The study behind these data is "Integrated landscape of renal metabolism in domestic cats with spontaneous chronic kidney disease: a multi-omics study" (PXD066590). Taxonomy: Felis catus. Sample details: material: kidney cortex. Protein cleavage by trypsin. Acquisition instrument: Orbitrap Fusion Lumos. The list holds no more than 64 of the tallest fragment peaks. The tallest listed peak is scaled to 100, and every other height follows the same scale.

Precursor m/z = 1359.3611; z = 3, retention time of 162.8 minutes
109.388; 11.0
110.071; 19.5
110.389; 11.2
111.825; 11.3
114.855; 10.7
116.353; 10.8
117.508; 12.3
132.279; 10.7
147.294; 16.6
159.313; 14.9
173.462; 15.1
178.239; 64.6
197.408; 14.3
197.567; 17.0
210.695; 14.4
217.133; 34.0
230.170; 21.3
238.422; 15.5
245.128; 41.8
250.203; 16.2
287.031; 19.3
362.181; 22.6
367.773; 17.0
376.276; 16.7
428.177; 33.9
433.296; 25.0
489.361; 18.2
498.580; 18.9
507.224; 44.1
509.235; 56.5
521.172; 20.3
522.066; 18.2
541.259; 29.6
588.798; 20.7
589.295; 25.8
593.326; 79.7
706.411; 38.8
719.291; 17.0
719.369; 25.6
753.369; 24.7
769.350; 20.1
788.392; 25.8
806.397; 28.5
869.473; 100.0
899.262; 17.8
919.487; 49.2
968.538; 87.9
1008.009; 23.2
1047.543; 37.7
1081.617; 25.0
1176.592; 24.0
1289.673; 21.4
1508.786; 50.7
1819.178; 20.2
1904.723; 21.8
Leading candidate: HLEEPLSLQELDTSSGVLLPFFDPDTNIVYLC[+57.0215]GK[+229.1629] (firm)
PTMs: carbamidomethylation on C32 and a TMT 6/10/11-plex tag on K34; Molecular formula: C182[13C]4H288N41[15N]O58S; Share of listed intensity explained: 68%; Backbone bonds with an ion: 17 of 33; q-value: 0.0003; Species: Felis catus; Residues whose order the peaks leave open: H1-E4, P5-L6, D12-T13, S14-L19, P20-D23, P24-N27
Fragment matches: immonium H (110.07) | internal-PF-CO (217.13) | whole tag (230.17) | internal-PF (245.13) | b3-H2O (362.18) | y1 (376.28) | internal-PDTN (428.18) | y2 (433.30) | internal-PFFD (507.22) | b4 (509.24) | internal-PDTNI (541.26) | b10++ (588.80) | b10++ 13C (589.30) | y3 (593.33) | y4 (706.41) | b6 (719.37) | b13++ (753.37) | b7-H2O (788.39) | b7 (806.40) | y5 (869.47) | b8 (919.49) | y6 (968.54) | y15++ (1008.01) | b9 (1047.54) | y7 (1081.62) | b10 (1176.59) | b11 (1289.67) | y11 (1508.79)